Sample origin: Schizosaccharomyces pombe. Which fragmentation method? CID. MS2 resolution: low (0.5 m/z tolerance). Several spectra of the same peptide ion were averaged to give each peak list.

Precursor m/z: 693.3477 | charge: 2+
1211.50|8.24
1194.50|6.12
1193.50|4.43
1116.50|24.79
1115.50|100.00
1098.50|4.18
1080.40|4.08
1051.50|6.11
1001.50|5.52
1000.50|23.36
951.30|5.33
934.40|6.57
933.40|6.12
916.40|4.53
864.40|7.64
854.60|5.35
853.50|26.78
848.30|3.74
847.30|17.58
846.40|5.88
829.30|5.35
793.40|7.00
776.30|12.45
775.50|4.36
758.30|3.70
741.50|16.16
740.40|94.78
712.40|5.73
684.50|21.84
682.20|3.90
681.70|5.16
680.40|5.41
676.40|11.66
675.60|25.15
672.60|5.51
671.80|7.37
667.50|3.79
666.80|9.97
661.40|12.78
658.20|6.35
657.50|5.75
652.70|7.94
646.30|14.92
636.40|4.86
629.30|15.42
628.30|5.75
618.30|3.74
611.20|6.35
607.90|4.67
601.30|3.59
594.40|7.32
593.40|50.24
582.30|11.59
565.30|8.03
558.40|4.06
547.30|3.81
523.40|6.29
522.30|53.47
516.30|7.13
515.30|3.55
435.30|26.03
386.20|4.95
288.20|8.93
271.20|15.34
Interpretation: NGVDM[+15.9949]IFASFIR [99%]
Calculated mass: 1384.6809 Da
Bond coverage: 11 of 11
Protein's organism: Schizosaccharomyces pombe
Ion assignments: 288.20 [y2], 435.30 [y3], 522.30 [y4], 593.40 [y5], 740.40 [y6], 853.50 [y7], 1000.50 [y8], 1115.50 [y9], 558.40 [y9++], 607.90 [y10++], 636.40 [y11++], 386.20 [b4], 646.30 [b6], 793.40 [b7], 864.40 [b8], 951.30 [b9], 1211.50 [b11], 515.30 [b5-H2O], 516.30 [b5-NH3], 628.30 [b6-H2O], 629.30 [b6-NH3], 776.30 [b7-NH3], 846.40 [b8-H2O], 847.30 [b8-NH3], 933.40 [b9-H2O], 934.40 [b9-NH3], 1080.40 [b10-H2O], 1193.50 [b11-H2O], 1194.50 [b11-NH3], 618.30 [a6], 271.20 [b3 or y2-NH3], 684.50 [p-H2O++], 523.40 [y4 13C], 594.40 [y5 13C], 741.50 [y6 13C], 848.30 [b8-NH3 13C], 854.60 [y7 13C], 1001.50 [y8 13C], 1116.50 [y9 13C]